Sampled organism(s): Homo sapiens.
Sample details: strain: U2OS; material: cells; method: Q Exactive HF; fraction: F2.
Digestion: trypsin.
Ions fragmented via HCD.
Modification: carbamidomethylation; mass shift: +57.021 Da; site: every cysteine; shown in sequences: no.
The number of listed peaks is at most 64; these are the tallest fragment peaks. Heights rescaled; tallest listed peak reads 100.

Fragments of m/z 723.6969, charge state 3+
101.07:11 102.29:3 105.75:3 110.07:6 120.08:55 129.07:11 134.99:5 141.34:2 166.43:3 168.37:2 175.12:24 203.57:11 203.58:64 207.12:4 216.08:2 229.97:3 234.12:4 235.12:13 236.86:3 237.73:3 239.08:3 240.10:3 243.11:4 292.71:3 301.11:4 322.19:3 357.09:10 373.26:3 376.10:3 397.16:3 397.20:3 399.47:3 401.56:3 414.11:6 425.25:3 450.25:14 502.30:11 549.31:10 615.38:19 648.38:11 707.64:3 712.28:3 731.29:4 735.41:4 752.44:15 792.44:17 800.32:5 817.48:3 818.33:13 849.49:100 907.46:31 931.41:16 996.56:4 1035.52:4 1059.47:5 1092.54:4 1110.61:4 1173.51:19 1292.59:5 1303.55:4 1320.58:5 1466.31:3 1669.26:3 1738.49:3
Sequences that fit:
* [Carbamyl]-GDERETSLQNFPHIEVVR: very high
Molecular formula: C92H145N29O32; Theoretical neutral mass: 2168.0610 Da; Error: +3.6 ppm; Matched intensity: 57%; Bonds covered: 11 of 17; Neutral mass: 2168.069 Da; Order not fixed by the main ion series: G1-T6
Peaks accounted for:
m/z 849.49: y7
m/z 120.08: Imm-F
m/z 175.12: y1
m/z 615.38: y5
m/z 1173.51: b10
m/z 931.41: b8
m/z 752.44: y6
m/z 818.33: b7
m/z 235.12: int(PH)
m/z 502.30: y4
m/z 101.07: Imm-Q
m/z 110.07: Imm-H
m/z 1320.58: b11
m/z 1059.47: b9
m/z 800.32: b7-18
m/z 1292.59: a11
m/z 996.56: y8
m/z 1110.61: y9
m/z 1303.55: b11-17
m/z 731.29: b6
m/z 735.41: y6-17
m/z 243.11: int(QN)
m/z 207.12: int(PH-28)
m/z 373.26: y3
m/z 425.25: y7^2+